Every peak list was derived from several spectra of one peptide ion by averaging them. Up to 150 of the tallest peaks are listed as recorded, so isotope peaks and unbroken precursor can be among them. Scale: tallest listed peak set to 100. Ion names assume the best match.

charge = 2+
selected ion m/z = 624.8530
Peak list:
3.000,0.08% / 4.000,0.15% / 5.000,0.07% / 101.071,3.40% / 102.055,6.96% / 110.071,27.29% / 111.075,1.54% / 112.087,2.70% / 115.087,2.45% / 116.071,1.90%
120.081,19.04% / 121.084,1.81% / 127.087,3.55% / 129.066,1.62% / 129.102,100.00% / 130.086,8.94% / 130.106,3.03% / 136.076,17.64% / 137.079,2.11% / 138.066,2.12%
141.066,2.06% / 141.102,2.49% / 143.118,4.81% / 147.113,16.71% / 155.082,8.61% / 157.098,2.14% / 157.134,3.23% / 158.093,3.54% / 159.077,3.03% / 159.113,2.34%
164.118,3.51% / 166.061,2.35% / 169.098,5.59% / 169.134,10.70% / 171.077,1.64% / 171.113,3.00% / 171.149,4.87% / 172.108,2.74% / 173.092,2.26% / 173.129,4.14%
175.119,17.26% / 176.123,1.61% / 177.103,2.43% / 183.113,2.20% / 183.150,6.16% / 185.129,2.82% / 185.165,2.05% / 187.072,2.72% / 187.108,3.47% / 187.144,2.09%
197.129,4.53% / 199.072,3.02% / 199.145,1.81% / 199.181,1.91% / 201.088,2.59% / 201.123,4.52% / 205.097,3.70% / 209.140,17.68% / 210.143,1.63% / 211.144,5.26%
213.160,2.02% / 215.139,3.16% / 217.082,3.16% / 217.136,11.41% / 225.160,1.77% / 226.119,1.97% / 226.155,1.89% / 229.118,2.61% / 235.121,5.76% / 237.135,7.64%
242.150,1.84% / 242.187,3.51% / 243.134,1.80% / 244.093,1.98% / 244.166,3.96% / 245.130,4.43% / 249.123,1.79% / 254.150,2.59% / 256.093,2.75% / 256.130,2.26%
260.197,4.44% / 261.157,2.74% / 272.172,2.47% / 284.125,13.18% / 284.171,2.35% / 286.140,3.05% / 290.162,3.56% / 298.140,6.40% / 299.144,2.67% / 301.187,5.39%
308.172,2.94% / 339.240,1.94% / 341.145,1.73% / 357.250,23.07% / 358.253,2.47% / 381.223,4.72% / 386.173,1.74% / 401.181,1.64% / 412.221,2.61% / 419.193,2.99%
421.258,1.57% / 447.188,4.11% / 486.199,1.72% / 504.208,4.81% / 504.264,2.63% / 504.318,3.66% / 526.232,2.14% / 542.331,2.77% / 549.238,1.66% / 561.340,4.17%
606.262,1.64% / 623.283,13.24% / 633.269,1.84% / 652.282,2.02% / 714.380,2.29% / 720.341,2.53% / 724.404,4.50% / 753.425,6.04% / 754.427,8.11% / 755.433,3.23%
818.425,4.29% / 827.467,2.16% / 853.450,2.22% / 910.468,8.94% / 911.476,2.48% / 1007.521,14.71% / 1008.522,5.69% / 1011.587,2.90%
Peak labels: 147.113 -> y1 | 260.197 -> y2 | 357.250 -> y3 | 504.318 -> y4 | 561.340 -> y5 | 724.404 -> y6 | 853.450 -> y7 | 910.468 -> y8 | 1007.521 -> y9 | 504.264 -> y9++ | 242.187 -> b2 | 339.240 -> b3 | 129.102 -> y1-H2O | 130.086 -> y1-NH3 | 225.160 -> b2-NH3 | 254.150 -> b5-H2O++ | 284.125 -> int. PGE | 412.221 -> int. KPGE | 447.188 -> int. PGEY | 504.208 -> int. PGEYG | 102.055 -> imm E | 120.081 -> imm F | 136.076 -> imm Y | 121.084 -> imm F 13C | 130.106 -> y1-H2O 13C | 137.079 -> imm Y 13C | 358.253 -> y3 13C | 911.476 -> y8 13C | 1008.522 -> y9 13C
Suggested sequence: IKPGEYGFPLK (99%)
Modified residues: none
Chemical formula: C61H93N13O15
Bonds covered: 9 of 10
Protein match: Aldehyde dehydrogenase B (aldB, P37685)
Protein positions: 10-20
Order not shown by the fragments: I1-K2

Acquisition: Sample species: Escherichia coli. These are HCD spectra.